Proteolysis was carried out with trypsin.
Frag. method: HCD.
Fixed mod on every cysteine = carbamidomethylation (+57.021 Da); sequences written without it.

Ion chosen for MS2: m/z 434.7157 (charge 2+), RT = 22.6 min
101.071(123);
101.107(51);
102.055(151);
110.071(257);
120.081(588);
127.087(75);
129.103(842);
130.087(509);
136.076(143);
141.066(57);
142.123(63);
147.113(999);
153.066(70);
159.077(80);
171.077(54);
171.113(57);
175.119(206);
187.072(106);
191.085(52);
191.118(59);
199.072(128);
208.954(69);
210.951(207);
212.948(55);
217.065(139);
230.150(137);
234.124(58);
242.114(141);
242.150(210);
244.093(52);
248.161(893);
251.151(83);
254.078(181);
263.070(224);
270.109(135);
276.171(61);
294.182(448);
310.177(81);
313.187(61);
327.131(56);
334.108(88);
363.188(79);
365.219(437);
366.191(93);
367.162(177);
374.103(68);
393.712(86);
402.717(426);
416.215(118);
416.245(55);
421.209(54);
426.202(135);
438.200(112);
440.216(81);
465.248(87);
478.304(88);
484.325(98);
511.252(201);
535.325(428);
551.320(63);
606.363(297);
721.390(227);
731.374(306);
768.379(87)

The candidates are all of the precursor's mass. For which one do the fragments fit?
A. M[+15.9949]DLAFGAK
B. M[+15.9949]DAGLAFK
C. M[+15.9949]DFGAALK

Select B (M[+15.9949]DAGLAFK). Ion types: b and y; matched: 4 for A, 9 for B and 5 for C.

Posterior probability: 99%
Peak assignments:
147.113 y1
129.103 y1-H2O
120.081 imm(F)
130.087 y1-NH3
294.182 y2
365.219 y3
535.325 y5
402.717 p-CH4SO++
606.363 y6
721.390 y7
263.070 b2
242.150 int AGL
511.252 b6-CH4SO
270.109 b3-CH4SO
426.202 p-NH3++
199.072 b2-CH4SO
478.304 y4
334.108 b3
440.216 b5-CH4SO
276.171 y2-H2O
313.187 int AGLA
327.131 b4-CH4SO
244.093 int DAG
101.107 imm(K)